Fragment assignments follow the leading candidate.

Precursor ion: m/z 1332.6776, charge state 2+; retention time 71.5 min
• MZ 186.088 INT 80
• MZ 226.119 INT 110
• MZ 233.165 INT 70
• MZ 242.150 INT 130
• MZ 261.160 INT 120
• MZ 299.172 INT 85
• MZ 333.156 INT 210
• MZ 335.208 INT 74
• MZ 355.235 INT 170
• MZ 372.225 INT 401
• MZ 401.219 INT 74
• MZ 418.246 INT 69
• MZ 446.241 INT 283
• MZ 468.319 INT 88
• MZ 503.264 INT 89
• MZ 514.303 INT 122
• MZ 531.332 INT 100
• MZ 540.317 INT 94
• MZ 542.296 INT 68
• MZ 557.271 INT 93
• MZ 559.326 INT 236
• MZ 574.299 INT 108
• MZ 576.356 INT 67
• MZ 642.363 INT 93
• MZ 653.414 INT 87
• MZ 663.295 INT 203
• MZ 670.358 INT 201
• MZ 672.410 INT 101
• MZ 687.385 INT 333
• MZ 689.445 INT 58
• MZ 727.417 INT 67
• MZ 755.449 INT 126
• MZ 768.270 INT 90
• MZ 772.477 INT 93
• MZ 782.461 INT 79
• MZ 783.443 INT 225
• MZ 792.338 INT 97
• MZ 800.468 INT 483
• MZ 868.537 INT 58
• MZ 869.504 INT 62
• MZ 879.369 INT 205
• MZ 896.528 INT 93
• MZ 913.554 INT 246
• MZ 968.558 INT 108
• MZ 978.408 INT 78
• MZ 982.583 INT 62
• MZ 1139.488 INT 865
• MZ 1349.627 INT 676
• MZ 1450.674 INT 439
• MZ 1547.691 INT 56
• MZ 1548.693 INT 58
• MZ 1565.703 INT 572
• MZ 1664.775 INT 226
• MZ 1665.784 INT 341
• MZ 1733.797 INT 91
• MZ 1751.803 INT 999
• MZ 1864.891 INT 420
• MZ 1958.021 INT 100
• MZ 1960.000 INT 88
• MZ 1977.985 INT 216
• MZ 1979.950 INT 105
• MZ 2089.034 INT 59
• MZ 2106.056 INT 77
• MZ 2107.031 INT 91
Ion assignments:
mz,ion
186.088,internal GQ
226.119,internal PQ
233.165,a2
242.150,internal QL
261.160,b2
299.172,internal GQL
333.156,internal FGQ
355.235,internal LQL
372.225,y3
418.246,a4
446.241,b4
468.319,internal LQLI
503.264,y4
531.332,a5
542.296,b5-NH3
559.326,b5
663.295,y5
670.358,b6-NH3
687.385,b6
768.270,internal PYSEC[+57.0215]M
772.477,a7
782.461,b7-H2O
783.443,b7-NH3
792.338,y6
800.468,b7
879.369,y7
896.528,b8-NH3
913.554,b8
982.583,b9-H2O
1139.488,y9
1349.627,y11
1450.674,y12
1547.691,y13-H2O
1548.693,y13-H2O isotope
1565.703,y13
1664.775,y14
1665.784,y14 isotope
1733.797,y15-H2O
1751.803,y15
1864.891,y16
1977.985,y17
ID: LFGQLQLISVDTPLPYSEC[+57.0215]MPQK
Posterior probability: 99%
Mass error: +2.5 ppm | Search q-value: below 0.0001 | Protein: ATP-grasp domain-containing protein (GPY51_02715, A0A6L9JJH0) | Taxon: Photorhabdus laumondii | Precursor neutral mass: 2663.341 Da | Residues whose order the peaks leave open: L1-F2, G3-Q4, P13-L14, P15-Y16, P21-K23

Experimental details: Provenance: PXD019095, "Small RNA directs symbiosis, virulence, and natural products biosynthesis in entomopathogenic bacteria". Taxonomy: Photorhabdus laumondii. The proteins were cleaved with trypsin. The spectra were recorded on Q Exactive.